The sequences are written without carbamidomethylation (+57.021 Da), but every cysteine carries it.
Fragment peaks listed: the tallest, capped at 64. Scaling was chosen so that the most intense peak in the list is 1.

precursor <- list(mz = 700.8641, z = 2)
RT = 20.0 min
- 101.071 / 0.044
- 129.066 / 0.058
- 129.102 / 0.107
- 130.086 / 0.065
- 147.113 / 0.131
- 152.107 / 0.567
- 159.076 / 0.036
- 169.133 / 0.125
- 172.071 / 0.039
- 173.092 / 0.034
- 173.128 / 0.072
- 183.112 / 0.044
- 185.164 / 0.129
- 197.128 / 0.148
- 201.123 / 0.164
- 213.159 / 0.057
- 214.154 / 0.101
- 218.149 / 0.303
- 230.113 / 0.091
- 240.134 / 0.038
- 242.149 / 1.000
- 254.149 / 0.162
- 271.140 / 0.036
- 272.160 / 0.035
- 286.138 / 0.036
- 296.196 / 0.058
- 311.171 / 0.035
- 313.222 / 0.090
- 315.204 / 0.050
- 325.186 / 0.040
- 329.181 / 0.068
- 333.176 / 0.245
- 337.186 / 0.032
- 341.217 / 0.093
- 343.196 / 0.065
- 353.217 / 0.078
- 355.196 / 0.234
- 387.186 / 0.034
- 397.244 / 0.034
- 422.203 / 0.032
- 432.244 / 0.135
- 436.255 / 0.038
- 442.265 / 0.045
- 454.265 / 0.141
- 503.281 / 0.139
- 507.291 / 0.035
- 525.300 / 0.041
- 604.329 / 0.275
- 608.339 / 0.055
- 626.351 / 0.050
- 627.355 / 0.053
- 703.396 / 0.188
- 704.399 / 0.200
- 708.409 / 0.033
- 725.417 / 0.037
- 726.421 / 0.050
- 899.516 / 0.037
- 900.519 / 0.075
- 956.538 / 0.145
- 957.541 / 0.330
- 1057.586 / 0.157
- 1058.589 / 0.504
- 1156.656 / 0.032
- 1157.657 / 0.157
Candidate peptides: unidentified
Precursor neutral mass: 1399.714 Da

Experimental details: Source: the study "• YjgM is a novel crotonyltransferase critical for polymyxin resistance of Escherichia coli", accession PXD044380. The sample was prepared from Escherichia coli. Whole-cell protein digested with trypsin; crotonyl-lysine peptides enriched with anti-crotonyl resin; nanoLC on a 15 cm C18 column with a 40 min gradient; NSI Q Exactive Plus MS/MS. Conditions of this sample: material: whole-cell protein; genotype: wild type; extract: crotonyl-lysine peptide enrichment. The digest was prepared with trypsin. Precursor fragmentation: HCD.